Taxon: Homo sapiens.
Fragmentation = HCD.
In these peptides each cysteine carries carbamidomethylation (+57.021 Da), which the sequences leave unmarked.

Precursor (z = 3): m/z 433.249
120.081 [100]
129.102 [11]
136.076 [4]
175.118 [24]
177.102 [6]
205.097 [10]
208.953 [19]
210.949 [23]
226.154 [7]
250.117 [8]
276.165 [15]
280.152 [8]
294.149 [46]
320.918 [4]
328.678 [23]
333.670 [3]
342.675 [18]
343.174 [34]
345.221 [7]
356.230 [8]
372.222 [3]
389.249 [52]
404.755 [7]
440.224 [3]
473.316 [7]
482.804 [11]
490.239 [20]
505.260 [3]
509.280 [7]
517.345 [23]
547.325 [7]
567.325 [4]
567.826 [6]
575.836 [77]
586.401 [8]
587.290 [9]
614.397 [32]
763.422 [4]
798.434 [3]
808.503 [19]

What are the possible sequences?
FGERPPPKRLT
Certainty: almost certain

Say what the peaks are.
389.249 y3, 517.345 y4, 614.397 y5, 356.230 y6²⁺, 808.503 y7, 404.755 y7²⁺, 482.804 y8²⁺, 547.325 y9²⁺, 575.836 y10²⁺, 205.097 b2, 490.239 b4, 587.290 b5, 294.149 b5²⁺, 342.675 b6²⁺, 372.222 y3-NH3, 567.325 y10-NH3²⁺, 333.670 b6-H2O²⁺, 177.102 a2, 226.154 internal PK, 343.174 internal GER, 440.224 internal GERP, 120.081 imm(F)

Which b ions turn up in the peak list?
b2, b4, b5 and b6.